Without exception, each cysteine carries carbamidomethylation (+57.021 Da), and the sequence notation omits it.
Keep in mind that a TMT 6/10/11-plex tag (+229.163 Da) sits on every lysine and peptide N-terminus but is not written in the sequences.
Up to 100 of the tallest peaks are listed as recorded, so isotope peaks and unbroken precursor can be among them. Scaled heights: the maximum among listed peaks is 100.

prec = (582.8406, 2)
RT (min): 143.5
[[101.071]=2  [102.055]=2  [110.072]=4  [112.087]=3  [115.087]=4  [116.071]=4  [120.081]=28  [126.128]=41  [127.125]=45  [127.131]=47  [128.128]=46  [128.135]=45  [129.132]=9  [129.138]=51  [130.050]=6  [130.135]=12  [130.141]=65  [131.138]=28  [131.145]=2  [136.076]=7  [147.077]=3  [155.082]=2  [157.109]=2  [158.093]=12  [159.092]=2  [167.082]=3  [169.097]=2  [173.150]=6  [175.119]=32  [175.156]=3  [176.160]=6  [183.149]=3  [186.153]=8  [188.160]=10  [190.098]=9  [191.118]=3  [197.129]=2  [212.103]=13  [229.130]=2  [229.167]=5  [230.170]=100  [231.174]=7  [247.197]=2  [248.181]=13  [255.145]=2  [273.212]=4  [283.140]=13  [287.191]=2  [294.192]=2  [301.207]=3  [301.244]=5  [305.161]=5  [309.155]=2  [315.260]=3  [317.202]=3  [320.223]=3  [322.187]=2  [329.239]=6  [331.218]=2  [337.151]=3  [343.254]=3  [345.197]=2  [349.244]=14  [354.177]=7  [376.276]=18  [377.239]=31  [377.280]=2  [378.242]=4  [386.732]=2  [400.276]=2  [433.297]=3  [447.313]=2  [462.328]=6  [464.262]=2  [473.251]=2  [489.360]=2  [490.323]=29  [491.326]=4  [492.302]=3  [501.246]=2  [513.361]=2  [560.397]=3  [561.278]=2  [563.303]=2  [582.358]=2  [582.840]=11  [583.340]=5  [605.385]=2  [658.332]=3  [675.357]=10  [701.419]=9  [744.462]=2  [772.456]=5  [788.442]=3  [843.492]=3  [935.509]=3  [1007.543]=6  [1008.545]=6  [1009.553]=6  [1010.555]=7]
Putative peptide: FLPNAAFR [firm, 99%]
Monoisotopic mass: 1163.6654 Da
Explained intensity: 75%
Backbone bonds with an ion: 6 of 7
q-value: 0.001
Observed mass: 1163.667 Da
Order not shown by the fragments: P3-N4
Peak identities: 175.119: y1, 322.187: y2, 464.262: y4, 675.357: y6, 788.442: y7, 377.239: b1, 490.323: b2, 701.419: b4, 772.456: b5, 843.492: b6, 157.109: y1-H2O, 158.093: y1-NH3, 305.161: y2-NH3, 561.278: y5-NH3, 658.332: y6-NH3, 349.244: a1, 462.328: a2, 744.462: a5, 582.840: p++, 283.140: PNA internal, 354.177: PNAA internal, 501.246: PNAAF internal, 112.087: imm. R-NH3, 120.081: imm. F, 230.170: intact tag, 126.128: reporter ion, 127.125: reporter ion, 127.131: reporter ion, 128.128: reporter ion, 128.135: reporter ion, 129.132: reporter ion, 129.138: reporter ion, 130.135: reporter ion, 130.141: reporter ion, 131.138: reporter ion, 131.145: reporter ion, 231.174: intact tag M+1, 378.242: b1 M+1, 491.326: b2 M+1, 583.340: p++ M+1

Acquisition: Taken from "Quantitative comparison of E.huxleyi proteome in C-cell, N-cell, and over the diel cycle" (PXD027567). This sample is of Emiliania huxleyi origin. Enzyme: trypsin. Mass spectrometer: Q Exactive HF. Fragmentation method: HCD.